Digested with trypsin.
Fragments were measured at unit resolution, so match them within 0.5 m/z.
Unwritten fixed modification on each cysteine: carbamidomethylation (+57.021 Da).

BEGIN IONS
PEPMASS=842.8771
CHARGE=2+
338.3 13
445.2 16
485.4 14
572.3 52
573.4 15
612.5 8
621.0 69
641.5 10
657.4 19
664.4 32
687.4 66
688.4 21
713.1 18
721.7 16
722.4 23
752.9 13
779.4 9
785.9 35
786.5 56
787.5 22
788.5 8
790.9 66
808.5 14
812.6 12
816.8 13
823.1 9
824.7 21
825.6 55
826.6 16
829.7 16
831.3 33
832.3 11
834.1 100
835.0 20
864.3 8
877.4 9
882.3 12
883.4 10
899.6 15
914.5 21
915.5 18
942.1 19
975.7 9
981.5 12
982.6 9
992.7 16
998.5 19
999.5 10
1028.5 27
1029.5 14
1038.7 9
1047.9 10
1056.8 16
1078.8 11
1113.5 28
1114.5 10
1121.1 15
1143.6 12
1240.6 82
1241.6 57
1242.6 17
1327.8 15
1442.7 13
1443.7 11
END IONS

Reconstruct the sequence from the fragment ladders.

Since the precursor at m/z 842.8771 has charge 2+, its neutral mass is 1683.740 Da.

The y series goes from the C-terminus, and its starting value is water plus a proton (19.018):
y2 338.3: +319.3 = a gap consistent with R + Y
y3 485.4: +147.1 = F
y4 572.3: +86.9 = S
y5 687.4: +115.1 = D
y7 914.5: +227.1 = a gap consistent with A + R, or K/Q + V, or L/I + N
y8 1028.5: +114.0 = N
y9 1143.6: +115.1 = D
y10 1240.6: +97.0 = P
y11 1327.8: +87.2 = S
y12 1442.7: +114.9 = D
Interval from the last y ion to the full peptide (MH+): 242.0 = a gap consistent with E + L/I, or K/Q + N

The b series is read from the N-terminus and starts from a proton (1.007):
b 445.2: +444.2 = residues left unassigned
b 657.4: +212.2 = a gap consistent with D + P, or L/I + V
b 899.6: +242.2 = a gap consistent with E + L/I, or K/Q + N
b 998.5: +98.9 = V
b 1113.5: +115.0 = D

b 899.6 plus y 914.5 differs from the neutral mass plus two protons by 128.3 = K/Q

That gives [242.0]DSPDN(K/Q)VDSF[319.3]; these steps do not settle the rest.

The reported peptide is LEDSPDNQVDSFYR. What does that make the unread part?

LE accounts for the 242.0 gap (calc. 242.127).
YR accounts for the 319.3 gap (calc. 319.164).
Its calculated mass is 1683.738 Da, and the precursor gives 1683.740.

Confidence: very strong
Marked peaks: y2 at 338.3; y3 at 485.4; y4 at 572.3; y5 at 687.4; y7 at 914.5; y8 at 1028.5; y9 at 1143.6; y10 at 1240.6; y10^2+ at 621.0; y11 at 1327.8; y11^2+ at 664.4; y12 at 1442.7; b4 at 445.2; b6 at 657.4; b8 at 899.6; b9 at 998.5; b10 at 1113.5; b8-NH3 at 882.3; b9-NH3 at 981.5; y6 or y13^2+ at 786.5; parent-H2O^2+ at 834.1; y4 iso1 at 573.4; y5 iso1 at 688.4; b9-NH3 iso1 at 982.6; b9 iso1 at 999.5; y8 iso1 at 1029.5; b10 iso1 at 1114.5; y10 iso1 at 1241.6; y12 iso1 at 1443.7